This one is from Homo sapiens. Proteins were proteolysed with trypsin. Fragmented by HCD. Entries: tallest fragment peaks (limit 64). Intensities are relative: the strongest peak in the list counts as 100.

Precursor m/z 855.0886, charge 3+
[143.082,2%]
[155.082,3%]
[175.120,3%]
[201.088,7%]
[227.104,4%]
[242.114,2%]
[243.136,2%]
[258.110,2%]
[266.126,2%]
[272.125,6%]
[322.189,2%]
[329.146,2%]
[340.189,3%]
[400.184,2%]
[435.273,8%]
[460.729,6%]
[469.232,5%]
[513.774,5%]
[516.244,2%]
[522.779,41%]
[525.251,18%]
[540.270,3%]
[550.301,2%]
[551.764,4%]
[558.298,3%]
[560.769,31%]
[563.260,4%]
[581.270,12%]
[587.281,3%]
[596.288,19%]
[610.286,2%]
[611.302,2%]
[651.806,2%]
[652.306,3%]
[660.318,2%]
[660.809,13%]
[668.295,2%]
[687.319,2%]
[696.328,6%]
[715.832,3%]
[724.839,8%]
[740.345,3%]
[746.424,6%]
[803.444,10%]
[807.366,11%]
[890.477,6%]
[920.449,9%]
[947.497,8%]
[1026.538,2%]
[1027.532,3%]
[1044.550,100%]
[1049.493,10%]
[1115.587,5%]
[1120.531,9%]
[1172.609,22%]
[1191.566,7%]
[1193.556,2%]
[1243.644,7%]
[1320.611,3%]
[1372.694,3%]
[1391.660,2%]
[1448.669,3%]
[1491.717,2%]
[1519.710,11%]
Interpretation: HQN[Deamidated]SLPELEAAEAGAPGSGPVDLFR
Estimated confidence: 0.95
Mods: deamidation on N3 | Formula: C111H171N31O39 | From protein: Leukocyte receptor cluster member 1 (LENG1, Q96BZ8) | Precursor neutral mass: 2562.244 Da | Order taken from the database: H1-Q2, N3-L5, P6-E7, P20-V21
Peak identities:
internal AA: 143.082
internal PG: 155.082
y1: 175.120
internal EA: 201.088
internal PE: 227.104
internal PGS: 242.114
internal EL: 243.136
internal EAG: 258.110
b2: 266.126
internal EAA: 272.125
y2: 322.189
internal AEAG: 329.146
internal LPE: 340.189
y3: 435.273
b8++: 460.729
internal PELE: 469.232
y10-H2O++: 513.774
b9-H2O++: 516.244
y10++: 522.779
b9++: 525.251
internal PELEA: 540.270
y4: 550.301
b10-H2O++: 551.764
y11++: 558.298
b10++: 560.769
b5-H2O: 563.260
b5: 581.270
b11-H2O++: 587.281
b11++: 596.288
internal PELEAA: 611.302
b12-H2O++: 651.806
b12-H2O++ iso1: 652.306
b6-H2O: 660.318
b12++: 660.809
b13-H2O++: 687.319
b13++: 696.328
b14-H2O++: 715.832
b14++: 724.839
y6: 746.424
y7: 803.444
b7: 807.366
y8: 890.477
b8: 920.449
y9: 947.497
y10-H2O: 1026.538
y10-NH3: 1027.532
y10: 1044.550
b9: 1049.493
y11: 1115.587
b10: 1120.531
y12: 1172.609
b11: 1191.566
y13: 1243.644
b12: 1320.611
y14: 1372.694
b13: 1391.660
b14: 1448.669
a15: 1491.717
b15: 1519.710